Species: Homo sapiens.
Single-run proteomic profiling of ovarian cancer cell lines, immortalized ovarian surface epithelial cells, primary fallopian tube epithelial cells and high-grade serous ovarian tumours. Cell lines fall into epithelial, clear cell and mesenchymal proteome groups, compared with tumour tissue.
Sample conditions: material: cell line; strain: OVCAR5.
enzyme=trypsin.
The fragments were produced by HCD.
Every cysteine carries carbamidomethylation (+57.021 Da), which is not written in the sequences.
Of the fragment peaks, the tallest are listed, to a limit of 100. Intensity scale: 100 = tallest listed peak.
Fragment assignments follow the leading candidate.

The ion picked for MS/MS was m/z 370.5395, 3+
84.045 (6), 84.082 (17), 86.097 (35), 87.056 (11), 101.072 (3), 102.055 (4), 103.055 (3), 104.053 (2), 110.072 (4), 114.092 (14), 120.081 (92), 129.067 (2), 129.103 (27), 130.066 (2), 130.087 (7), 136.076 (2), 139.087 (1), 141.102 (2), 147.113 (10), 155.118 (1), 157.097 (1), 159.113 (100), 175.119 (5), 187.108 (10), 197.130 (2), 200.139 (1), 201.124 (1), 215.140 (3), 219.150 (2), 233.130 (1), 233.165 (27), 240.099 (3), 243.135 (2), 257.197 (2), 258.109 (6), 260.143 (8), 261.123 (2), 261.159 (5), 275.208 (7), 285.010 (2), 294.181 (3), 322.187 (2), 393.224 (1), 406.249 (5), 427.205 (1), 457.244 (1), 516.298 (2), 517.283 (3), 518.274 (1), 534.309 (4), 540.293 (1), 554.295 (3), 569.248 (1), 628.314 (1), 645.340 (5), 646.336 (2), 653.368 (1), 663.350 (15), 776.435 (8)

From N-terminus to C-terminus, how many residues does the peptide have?
9 residues in total.

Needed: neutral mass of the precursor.
(m/z − 1.00728) × 3 = 1108.597 Da.

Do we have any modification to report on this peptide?
No, none to report.

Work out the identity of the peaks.
y1: 147.113
y2: 275.208
y3: 406.249
y4: 534.309
y5: 663.350
y6: 776.435
b2: 187.108
y1-H2O: 129.103
y1-NH3: 130.087
y2-H2O: 257.197
y4-H2O: 516.298
y4-NH3: 517.283
y5-H2O: 645.340
a2: 159.113
internal LE-CO: 215.140
internal FL-CO: 233.165
internal EQ-H2O: 240.099
internal LE: 243.135
internal EQ: 258.109
internal MK: 260.143
internal FL: 261.159
immonium E-H2O: 84.045
immonium K-NH3: 84.082
immonium L/I: 86.097
immonium Q: 101.072
immonium E: 102.055
immonium M: 104.053
immonium F: 120.081

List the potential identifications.
1. SVFLEQMKK, 99%

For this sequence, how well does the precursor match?
We calculate m/z 370.5390, so the error is +1.4 ppm.